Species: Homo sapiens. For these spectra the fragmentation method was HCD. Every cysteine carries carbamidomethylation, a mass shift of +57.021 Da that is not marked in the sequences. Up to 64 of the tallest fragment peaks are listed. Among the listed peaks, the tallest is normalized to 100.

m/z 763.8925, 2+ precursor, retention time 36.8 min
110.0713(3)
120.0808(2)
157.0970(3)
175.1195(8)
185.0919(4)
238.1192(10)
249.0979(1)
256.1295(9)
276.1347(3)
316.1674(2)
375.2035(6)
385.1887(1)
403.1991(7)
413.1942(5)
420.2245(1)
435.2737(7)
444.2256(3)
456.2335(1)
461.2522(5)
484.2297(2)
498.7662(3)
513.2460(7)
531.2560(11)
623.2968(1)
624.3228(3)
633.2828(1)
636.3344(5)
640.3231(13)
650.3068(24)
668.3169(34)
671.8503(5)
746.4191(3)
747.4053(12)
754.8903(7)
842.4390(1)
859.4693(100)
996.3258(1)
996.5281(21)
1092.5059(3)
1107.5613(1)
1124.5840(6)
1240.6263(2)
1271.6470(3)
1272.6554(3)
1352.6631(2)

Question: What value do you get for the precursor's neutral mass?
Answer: Using (m/z − 1.00728) × 2, the mass is 1525.770 Da.

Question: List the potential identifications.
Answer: SPAFQHPPTEFIR
How sure: 99%

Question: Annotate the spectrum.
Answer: immonium H at 110.0713, immonium F at 120.0808, a2 at 157.0970, y1 at 175.1195, b2 at 185.0919, b3-H2O at 238.1192, b3 at 256.1295, int. FQ at 276.1347, int. PAF at 316.1674, a4 at 375.2035, b4-H2O at 385.1887, b4 at 403.1991, int. FQH at 413.1942, y3 at 435.2737, int. PAFQ at 444.2256, int. AFQH at 484.2297, y8²⁺ at 498.7662, b5-H2O at 513.2460, b5 at 531.2560, y10²⁺ at 636.3344, a6 at 640.3231, b6-H2O at 650.3068, b6 at 668.3169, y11²⁺ at 671.8503, p-H2O²⁺ at 754.8903, y7-NH3 at 842.4390, y7 at 859.4693, y8 at 996.5281, b10 at 1092.5059, y9-NH3 at 1107.5613, y9 at 1124.5840, y10 at 1271.6470, y10 iso1 at 1272.6554, b12 at 1352.6631

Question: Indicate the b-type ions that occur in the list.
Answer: b2, b3, b4, b5, b6, b10 and b12.

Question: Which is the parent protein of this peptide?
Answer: Clusterin (CLU, P10909), residues 264 to 276.

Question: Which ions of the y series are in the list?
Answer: y1, y3, y7, y8, y9, y10 and y11.